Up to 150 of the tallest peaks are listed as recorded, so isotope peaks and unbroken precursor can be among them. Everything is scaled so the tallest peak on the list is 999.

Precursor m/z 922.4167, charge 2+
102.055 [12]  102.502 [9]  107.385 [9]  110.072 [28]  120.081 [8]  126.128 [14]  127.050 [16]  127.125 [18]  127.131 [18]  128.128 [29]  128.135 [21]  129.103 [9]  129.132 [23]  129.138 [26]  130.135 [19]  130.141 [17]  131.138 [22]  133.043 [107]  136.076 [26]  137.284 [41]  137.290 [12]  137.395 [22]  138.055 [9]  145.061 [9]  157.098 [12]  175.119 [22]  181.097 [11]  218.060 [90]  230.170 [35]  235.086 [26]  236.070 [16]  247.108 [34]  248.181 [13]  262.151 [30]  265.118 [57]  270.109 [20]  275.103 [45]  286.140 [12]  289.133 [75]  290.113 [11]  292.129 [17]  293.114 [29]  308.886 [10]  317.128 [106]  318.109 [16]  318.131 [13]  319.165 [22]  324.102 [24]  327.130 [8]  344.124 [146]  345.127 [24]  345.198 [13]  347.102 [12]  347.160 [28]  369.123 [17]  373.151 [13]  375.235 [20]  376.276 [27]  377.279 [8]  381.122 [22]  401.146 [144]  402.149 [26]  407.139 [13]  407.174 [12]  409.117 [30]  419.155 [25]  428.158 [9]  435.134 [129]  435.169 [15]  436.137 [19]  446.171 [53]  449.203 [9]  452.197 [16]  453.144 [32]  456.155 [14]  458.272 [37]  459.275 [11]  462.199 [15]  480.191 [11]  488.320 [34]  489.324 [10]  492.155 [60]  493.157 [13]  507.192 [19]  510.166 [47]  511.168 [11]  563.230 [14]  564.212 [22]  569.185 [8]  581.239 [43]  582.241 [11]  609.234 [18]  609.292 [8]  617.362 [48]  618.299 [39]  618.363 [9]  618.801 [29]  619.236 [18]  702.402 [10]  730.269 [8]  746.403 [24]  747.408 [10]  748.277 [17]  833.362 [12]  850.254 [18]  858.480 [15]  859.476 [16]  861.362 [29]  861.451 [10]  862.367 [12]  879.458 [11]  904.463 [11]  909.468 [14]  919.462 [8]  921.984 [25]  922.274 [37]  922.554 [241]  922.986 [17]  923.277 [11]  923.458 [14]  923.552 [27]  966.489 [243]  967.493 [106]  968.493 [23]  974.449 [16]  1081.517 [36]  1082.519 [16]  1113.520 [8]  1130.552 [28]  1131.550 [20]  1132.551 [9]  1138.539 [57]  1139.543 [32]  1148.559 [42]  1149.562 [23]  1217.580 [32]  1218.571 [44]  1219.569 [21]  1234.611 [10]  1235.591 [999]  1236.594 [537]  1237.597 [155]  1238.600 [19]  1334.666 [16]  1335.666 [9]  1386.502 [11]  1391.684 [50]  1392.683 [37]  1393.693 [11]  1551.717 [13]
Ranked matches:
1. EYC[+57.0215]GVPGDGYEELIRS [0.99]
Modified residues: carbamidomethylation on C3 | Formula: C79H118N20O29S | Calculated monoisotopic mass: 1842.8094 Da | Bonds covered: 13 of 15 | Source protein: Protein AMBP (Ambp, Q07456) | Organism: Mus musculus | Order taken from the database: E1-Y2, R15-S16
Annotation: 262.151 -> y2 | 375.235 -> y3 | 488.320 -> y4 | 617.362 -> y5 | 746.403 -> y6 | 909.468 -> y7 | 966.489 -> y8 | 1081.517 -> y9 | 1138.539 -> y10 | 1235.591 -> y11 | 618.299 -> y11^2+ | 1334.666 -> y12 | 1391.684 -> y13 | 1551.717 -> y14 | 293.114 -> b2 | 453.144 -> b3 | 510.166 -> b4 | 609.234 -> b5 | 1217.580 -> y11-H2O | 1218.571 -> y11-NH3 | 609.292 -> y11-H2O^2+ | 275.103 -> b2-H2O | 435.134 -> b3-H2O | 492.155 -> b4-H2O | 102.055 -> a1 | 265.118 -> a2 | 581.239 -> a5 | 129.103 -> int GV-CO | 157.098 -> int GV | 218.060 -> int C[+57.0215]G | 270.109 -> int PGD | 317.128 -> int C[+57.0215]GV | 324.102 -> int YC[+57.0215] | 327.130 -> int PGDG | 381.122 -> int YC[+57.0215]G | 480.191 -> int YC[+57.0215]GV | 619.236 -> int PGDGYE | 133.043 -> Imm-C(cam) | 136.076 -> Imm-Y | 126.128 -> reporter | 127.125 -> reporter | 127.131 -> reporter | 128.128 -> reporter | 128.135 -> reporter | 129.132 -> reporter | 129.138 -> reporter | 130.135 -> reporter | 130.141 -> reporter | 131.138 -> reporter | 318.131 -> int C[+57.0215]GV isotope | 436.137 -> b3-H2O isotope | 489.324 -> y4 isotope | 493.157 -> b4-H2O isotope | 511.168 -> b4 isotope | 582.241 -> a5 isotope | 618.363 -> y5 isotope | 618.801 -> y11^2+ isotope | 747.408 -> y6 isotope | 967.493 -> y8 isotope | 968.493 -> y8 2nd isotope | 1082.519 -> y9 isotope | 1139.543 -> y10 isotope | 1219.569 -> y11-NH3 isotope | 1236.594 -> y11 isotope | 1237.597 -> y11 2nd isotope | 1238.600 -> y11 3rd isotope | 1335.666 -> y12 isotope | 1392.683 -> y13 isotope | 1393.693 -> y13 2nd isotope

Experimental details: Material from Mus musculus was analysed. Plasma depleted of albumin, transferrin and IgG, TMT 10-plex labelled, peptides fractionated by HiRIEF (IPG 3-10), then LC-MS/MS on Q Exactive HF. The sample: strain: NOD; fraction: HiRIEF fraction 02. Enzymatic digestion was performed using trypsin. Instrument: Q Exactive HF, HCD.